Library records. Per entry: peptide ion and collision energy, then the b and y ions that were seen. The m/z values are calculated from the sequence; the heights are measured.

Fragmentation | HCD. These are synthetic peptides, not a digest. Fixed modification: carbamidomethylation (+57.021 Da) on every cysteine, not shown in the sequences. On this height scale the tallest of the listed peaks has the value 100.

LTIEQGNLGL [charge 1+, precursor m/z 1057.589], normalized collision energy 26
215.139	4	b2
302.207	2	y3
328.223	2	b3
416.250	2	y4
457.266	15	b4
473.272	5	y5
585.324	22	b5
601.330	34	y6
642.346	14	b6
730.373	21	y7
756.389	44	b7
843.457	9	y8
869.473	100	b8
926.494	17	b9
944.505	2	y9

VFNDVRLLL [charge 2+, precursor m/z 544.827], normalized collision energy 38
132.102	7	y1
245.186	3	y2
247.144	13	b2
366.195	1	b6++
476.214	2	b4
514.371	10	y4
613.440	100	y5
728.466	26	y6
731.383	9	b6
842.509	85	y7
844.468	5	b7
957.552	1	b8
989.578	34	y8

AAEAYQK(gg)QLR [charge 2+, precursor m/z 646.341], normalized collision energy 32
143.081	43	b2
175.119	22	y1
272.124	38	b3
288.203	18	y2
343.161	23	b4
393.733	9	y5++
416.262	27	y3
475.264	15	y6++
510.783	12	y7++
610.823	6	y9++
658.399	47	y4
786.458	77	y5
949.521	100	y6
1020.559	61	y7
1149.601	30	y8

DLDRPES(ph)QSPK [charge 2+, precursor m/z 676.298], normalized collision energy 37
147.113	26	y1
229.118	11	b2
244.166	100	y2
331.198	24	y3
344.145	4	b3
500.246	24	b4
504.729	4	y8++
726.342	12	b6

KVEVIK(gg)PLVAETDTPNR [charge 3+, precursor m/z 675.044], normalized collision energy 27
175.119	3	y1
228.171	7	b2
352.172	2	y6++
357.213	7	b3
386.215	13	y3
406.255	5	b6++
454.782	5	b7++
456.282	11	b4
487.262	28	y4
511.324	12	b8++
560.858	20	b9++
569.366	37	b5
596.377	8	b10++
602.289	20	y5
606.815	14	y11++
660.898	8	b11++
703.337	39	y6
711.422	2	b12++
727.884	14	y12++
784.426	3	y13++
811.504	25	b6
832.380	46	y7
898.481	4	y15++
903.417	100	y8
908.556	2	b7
948.015	2	y16++
1002.485	33	y9
1021.640	8	b8
1115.569	6	y10
1120.709	5	b9
1212.622	28	y11

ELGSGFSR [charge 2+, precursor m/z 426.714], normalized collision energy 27
175.119	6	y1
243.134	6	b2
262.151	19	y2
277.140	6	y5++
305.651	2	y6++
362.193	1	y7++
409.219	18	y3
466.241	62	y4
553.273	20	y5
610.294	100	y6
723.378	3	y7

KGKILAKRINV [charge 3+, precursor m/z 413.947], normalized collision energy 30
118.086	12	y1
186.124	24	b2
232.129	5	y2
270.697	2	b5++
314.219	5	b3
315.208	5	y5++
350.727	7	y6++
407.269	10	y7++
427.303	3	b4
448.314	2	b8++
463.811	16	y8++
501.314	16	y4
504.856	3	b9++
527.858	10	y9++
540.387	3	b5
556.369	100	y10++
561.877	14	b10++
611.424	2	b6
629.409	32	y5
700.446	50	y6
813.531	25	y7
926.615	11	y8